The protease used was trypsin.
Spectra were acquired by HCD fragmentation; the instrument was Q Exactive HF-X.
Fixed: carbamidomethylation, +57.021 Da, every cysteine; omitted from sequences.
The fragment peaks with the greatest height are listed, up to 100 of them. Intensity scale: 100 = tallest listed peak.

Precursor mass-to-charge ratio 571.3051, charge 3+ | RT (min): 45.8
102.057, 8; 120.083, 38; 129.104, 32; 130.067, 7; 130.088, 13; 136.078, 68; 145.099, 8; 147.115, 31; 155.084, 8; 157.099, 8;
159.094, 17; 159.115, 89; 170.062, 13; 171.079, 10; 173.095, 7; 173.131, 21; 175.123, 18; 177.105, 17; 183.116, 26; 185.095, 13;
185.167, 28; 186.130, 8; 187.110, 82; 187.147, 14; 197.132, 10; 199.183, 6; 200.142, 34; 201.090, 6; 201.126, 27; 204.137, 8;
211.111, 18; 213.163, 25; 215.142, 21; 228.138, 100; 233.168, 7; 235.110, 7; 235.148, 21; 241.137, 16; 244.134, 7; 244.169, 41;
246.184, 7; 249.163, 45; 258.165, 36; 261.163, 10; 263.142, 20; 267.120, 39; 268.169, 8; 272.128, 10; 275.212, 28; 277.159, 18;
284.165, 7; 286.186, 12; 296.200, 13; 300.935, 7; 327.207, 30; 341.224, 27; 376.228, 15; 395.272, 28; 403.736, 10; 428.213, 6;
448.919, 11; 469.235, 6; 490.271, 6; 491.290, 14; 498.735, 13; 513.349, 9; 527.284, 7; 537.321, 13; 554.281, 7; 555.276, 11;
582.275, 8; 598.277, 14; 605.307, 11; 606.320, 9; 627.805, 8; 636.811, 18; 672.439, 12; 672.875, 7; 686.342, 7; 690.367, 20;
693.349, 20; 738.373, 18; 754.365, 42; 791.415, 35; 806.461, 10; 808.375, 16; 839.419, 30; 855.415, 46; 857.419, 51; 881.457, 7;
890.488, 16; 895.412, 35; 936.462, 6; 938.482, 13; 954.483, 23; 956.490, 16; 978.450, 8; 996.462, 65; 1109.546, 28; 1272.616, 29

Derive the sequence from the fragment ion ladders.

Precursor m/z 571.3051, charge 3+, neutral mass 1710.893 Da.

y ladder from the C-terminus, baseline water + proton = 19.018:
y1 147.115: +128.097 = K
y2 275.212: +128.097 = K
y4 491.290: +216.078 = a gap that could be D + T, or E + S
y5 606.320: +115.030 = D
y6 693.349: +87.029 = S
y7 808.375: +115.026 = D
y8 895.412: +87.037 = S
y9 996.462: +101.050 = T
y10 1109.546: +113.084 = L/I
y11 1272.616: +163.070 = Y
From the last y ion to the whole peptide (MH+): 439.28 = residues not identified by this step

b ions in order from the N-terminus, measured from a proton (1.007):
b2 228.138: +227.131 = a gap that could be A + R, or L/I + N, or Q + V
b3 341.224: +113.086 = L/I

The complement of y 1272.616 lies 99.07 from b 341.224: V

Putting the steps together: [gap 227.131]LVYLTSDSD[gap 216.078]KK. This is not a full sequence. L is written for L/I.

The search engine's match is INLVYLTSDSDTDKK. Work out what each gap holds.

IN accounts for the 227.131 gap (calc. 227.127).
TD accounts for the 216.078 gap (calc. 216.075).
The whole peptide comes to 1710.868 Da, against 1710.893 measured.

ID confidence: almost certain, 99%
Peak identities:
- 147.115: y1
- 275.212: y2
- 491.290: y4
- 606.320: y5
- 693.349: y6
- 808.375: y7
- 895.412: y8
- 996.462: y9
- 498.735: y9²⁺
- 1109.546: y10
- 555.276: y10²⁺
- 1272.616: y11
- 636.811: y11²⁺
- 686.342: y12²⁺
- 228.138: b2
- 341.224: b3
- 129.104: y1-H2O
- 130.088: y1-NH3
- 187.110: y3-NH3²⁺
- 978.450: y9-H2O
- 627.805: y11-H2O²⁺
- 211.111: b2-NH3
- 200.142: a2
- 327.207: int. NLV
- 376.228: int. LVY
- 490.271: int. NLVY
- 136.078: Imm-Y